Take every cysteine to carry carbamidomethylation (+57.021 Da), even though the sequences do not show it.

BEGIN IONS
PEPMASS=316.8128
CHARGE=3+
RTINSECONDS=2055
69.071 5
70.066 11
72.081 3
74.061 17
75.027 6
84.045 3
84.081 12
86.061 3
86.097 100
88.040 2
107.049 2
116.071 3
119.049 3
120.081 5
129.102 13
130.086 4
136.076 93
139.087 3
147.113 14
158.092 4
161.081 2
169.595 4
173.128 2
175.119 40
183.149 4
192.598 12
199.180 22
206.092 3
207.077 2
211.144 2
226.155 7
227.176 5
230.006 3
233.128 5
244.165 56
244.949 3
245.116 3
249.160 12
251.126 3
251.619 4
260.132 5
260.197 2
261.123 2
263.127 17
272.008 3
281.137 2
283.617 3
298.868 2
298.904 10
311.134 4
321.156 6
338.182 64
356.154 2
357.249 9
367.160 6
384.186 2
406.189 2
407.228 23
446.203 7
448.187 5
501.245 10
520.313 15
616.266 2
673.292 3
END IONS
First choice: M(+15.99)KGDYYR (0.99)
Elemental formula: C41H61N11O13S; Precursor mass error: -0.6 ppm; Backbone bonds with an ion: 5 of 6; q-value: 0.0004; Observed mass: 947.417 Da
Matched peaks: y1 (175.119), y2 (338.182), y2^2+ (169.595), y3 (501.245), y3^2+ (251.126), y4 (616.266), y5 (673.292), b4 (448.187), y1-NH3 (158.092), y2-NH3 (321.156), y2-NH3^2+ (161.081), b4-CH4SO (384.186), p-NH3^3+ (311.134), imm. K-NH3 (84.081), imm. D (88.040), imm. Y (136.076)

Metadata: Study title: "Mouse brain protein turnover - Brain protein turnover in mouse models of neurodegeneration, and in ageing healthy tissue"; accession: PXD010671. The sample was taken from Mus musculus. Experimental condition: medium: heavy lysine (13C6-lysine) diet. The protease here was trypsin. The instrument was Q Exactive, and the fragmentation method was HCD.